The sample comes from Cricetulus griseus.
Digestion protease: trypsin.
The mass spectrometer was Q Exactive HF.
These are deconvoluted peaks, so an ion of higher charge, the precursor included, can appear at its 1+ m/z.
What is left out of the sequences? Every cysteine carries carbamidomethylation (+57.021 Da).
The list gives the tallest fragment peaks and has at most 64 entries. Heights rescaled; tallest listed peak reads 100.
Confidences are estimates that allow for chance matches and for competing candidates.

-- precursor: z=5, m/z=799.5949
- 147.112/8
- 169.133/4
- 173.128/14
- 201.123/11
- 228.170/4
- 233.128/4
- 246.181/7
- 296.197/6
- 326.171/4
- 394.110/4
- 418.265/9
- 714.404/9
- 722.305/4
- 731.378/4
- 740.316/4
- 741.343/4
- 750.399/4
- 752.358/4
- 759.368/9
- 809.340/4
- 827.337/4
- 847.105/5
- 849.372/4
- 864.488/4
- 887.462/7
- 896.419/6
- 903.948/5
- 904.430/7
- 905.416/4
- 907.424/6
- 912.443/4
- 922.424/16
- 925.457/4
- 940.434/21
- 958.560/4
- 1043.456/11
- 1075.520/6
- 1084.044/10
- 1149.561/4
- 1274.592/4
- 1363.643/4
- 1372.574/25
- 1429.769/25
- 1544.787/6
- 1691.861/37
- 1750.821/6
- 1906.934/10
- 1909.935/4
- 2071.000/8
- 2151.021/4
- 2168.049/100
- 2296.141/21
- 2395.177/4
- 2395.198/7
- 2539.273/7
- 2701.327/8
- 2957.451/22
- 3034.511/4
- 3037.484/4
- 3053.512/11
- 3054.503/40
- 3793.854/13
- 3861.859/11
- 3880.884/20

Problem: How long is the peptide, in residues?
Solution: Length: 37 residues.

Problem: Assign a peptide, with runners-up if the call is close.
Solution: LSLEGDHSTPPSAYGSVKPYTN[Deamidated]FDAERDALNIETAVK (95%)

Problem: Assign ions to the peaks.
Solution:
| m/z | ion |
|---|---|
| 2168.049 | y19 |
| 3054.503 | y28 |
| 1691.861 | y15 |
| 1429.769 | y13 |
| 2957.451 | y27 |
| 2296.141 | y20 |
| 940.434 | b9 |
| 3880.884 | y36 |
| 922.424 | b26+++ |
| 173.128 | a2 |
| 3793.854 | y35 |
| 201.123 | b2 |
| 1906.934 | b19-NH3 |
| 418.265 | y4 |
| 147.112 | y1 |
| 2071.000 | y18 |
| 2395.198 | y21 |
| 246.181 | y2 |
| 2539.273 | y23 |
| 1075.520 | y19-H2O++ |
| 296.197 | b3-H2O |
| 1544.787 | y14 |
| 903.948 | y16++ |
| 847.105 | y23+++ |
| 912.443 | a9 |
| 2151.021 | y19-NH3 |
| 228.170 | y2-H2O |
| 3037.484 | y28-NH3 |
| 1274.592 | b13-H2O |
| 958.560 | y9 |
| 752.358 | b7 |

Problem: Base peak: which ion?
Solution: m/z 2168.049 represents y19, namely the last 19 residues (PYTNFDAERDALNIETAVK), charge 1+.